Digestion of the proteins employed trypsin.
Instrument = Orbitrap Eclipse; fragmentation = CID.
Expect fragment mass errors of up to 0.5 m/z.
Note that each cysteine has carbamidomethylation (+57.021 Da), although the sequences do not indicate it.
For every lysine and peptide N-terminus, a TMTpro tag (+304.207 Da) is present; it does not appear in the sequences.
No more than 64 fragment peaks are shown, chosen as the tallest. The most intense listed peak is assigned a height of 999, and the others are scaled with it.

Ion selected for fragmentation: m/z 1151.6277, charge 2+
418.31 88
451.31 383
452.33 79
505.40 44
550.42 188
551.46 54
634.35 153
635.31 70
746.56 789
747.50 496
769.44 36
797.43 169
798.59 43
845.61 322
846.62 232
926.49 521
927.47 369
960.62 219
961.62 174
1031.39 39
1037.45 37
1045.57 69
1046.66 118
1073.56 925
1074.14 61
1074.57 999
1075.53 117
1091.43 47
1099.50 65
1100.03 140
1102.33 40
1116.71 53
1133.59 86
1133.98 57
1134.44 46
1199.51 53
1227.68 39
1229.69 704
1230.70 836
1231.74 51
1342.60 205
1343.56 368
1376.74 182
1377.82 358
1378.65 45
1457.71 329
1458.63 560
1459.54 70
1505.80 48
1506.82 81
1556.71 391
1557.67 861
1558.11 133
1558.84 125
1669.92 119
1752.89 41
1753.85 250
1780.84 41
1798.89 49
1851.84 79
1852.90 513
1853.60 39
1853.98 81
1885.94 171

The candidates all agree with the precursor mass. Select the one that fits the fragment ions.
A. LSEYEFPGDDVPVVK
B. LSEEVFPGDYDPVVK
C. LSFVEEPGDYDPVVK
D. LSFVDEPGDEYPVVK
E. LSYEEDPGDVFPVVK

Candidate A, LSEYEFPGDDVPVVK. Matches among the b and y ions: 21 for A, 9 for B, 8 for C, 8 for D and 12 for E.

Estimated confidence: very strong
Fragment matches: 451.31 [y1] | 550.42 [y2] | 746.56 [y4] | 845.61 [y5] | 960.62 [y6] | 1229.69 [y9] | 1376.74 [y10] | 1505.80 [y11] | 418.31 [b1] | 505.40 [b2] | 634.35 [b3] | 797.43 [b4] | 926.49 [b5] | 1073.56 [b6] | 1227.68 [b8] | 1342.60 [b9] | 1457.71 [b10] | 1556.71 [b11] | 1752.89 [b13] | 1851.84 [b14] | 1780.84 [y13-NH3] | 769.44 [a4] | 1045.57 [a6] | 452.33 [y1 13C] | 551.46 [y2 13C] | 635.31 [b3 13C] | 747.50 [y4 13C] | 798.59 [b4 13C] | 927.47 [b5 13C]